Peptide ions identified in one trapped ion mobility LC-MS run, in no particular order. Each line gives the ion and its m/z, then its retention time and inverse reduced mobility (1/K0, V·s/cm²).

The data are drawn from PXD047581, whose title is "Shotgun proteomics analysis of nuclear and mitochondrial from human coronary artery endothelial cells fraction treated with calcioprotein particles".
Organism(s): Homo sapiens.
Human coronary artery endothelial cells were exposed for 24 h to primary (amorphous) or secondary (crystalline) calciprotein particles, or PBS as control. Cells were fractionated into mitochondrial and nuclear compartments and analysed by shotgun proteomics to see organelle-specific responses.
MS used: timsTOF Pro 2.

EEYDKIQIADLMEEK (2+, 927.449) RT 35.3 min; 1/K0 = 1.141
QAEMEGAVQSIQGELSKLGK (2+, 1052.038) RT 41.6 min; 1/K0 = 1.298
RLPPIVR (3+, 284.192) RT 11.2 min; 1/K0 = 0.675
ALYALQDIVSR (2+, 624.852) RT 36.6 min; 1/K0 = 0.929
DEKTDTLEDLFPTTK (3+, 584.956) RT 36.9 min; 1/K0 = 0.809
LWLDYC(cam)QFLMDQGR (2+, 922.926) RT 48.8 min; 1/K0 = 1.128
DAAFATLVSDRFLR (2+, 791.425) RT 42.7 min; 1/K0 = 1.105
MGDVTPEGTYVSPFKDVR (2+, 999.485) RT 30.2 min; 1/K0 = 1.153
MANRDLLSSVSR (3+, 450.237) RT 17.3 min; 1/K0 = 0.733
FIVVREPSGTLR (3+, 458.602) RT 22.4 min; 1/K0 = 0.781
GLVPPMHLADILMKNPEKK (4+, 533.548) RT 39.1 min; 1/K0 = 0.782
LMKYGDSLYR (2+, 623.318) RT 16.6 min; 1/K0 = 0.934
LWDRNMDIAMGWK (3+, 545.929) RT 36.7 min; 1/K0 = 0.756
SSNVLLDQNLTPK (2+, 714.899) RT 27.3 min; 1/K0 = 1.005
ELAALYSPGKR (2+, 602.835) RT 16.1 min; 1/K0 = 0.926
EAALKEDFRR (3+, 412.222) RT 9.4 min; 1/K0 = 0.730
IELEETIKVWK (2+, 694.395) RT 32.9 min; 1/K0 = 0.992
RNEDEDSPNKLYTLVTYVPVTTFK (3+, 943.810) RT 44.6 min; 1/K0 = 1.039
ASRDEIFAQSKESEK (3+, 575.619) RT 9.1 min; 1/K0 = 0.847
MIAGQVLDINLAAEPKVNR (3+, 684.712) RT 38.4 min; 1/K0 = 0.959
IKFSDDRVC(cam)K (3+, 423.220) RT 9.7 min; 1/K0 = 0.741
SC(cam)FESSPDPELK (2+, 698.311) RT 18.8 min; 1/K0 = 0.958
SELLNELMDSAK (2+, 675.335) RT 38.9 min; 1/K0 = 0.986
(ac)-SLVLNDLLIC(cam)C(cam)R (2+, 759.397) RT 52.6 min; 1/K0 = 1.048
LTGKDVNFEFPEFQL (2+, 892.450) RT 49.5 min; 1/K0 = 1.086
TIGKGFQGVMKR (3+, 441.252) RT 11.7 min; 1/K0 = 0.770
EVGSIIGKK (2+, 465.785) RT 9.7 min; 1/K0 = 0.815
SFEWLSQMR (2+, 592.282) RT 36.9 min; 1/K0 = 0.895
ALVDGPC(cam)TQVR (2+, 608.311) RT 16.7 min; 1/K0 = 0.905
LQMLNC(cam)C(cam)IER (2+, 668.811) RT 24.0 min; 1/K0 = 0.955
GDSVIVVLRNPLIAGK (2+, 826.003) RT 40.4 min; 1/K0 = 1.101
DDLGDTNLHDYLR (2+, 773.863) RT 29.3 min; 1/K0 = 1.022
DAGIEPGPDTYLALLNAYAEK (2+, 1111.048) RT 51.6 min; 1/K0 = 1.238
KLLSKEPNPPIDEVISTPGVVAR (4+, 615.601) RT 32.7 min; 1/K0 = 0.955
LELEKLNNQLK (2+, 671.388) RT 21.2 min; 1/K0 = 0.957
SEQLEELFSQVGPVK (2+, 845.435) RT 43.0 min; 1/K0 = 1.064
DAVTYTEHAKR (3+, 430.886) RT 7.6 min; 1/K0 = 0.750
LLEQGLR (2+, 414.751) RT 14.9 min; 1/K0 = 0.766
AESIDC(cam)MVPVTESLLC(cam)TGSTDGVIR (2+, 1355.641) RT 48.7 min; 1/K0 = 1.345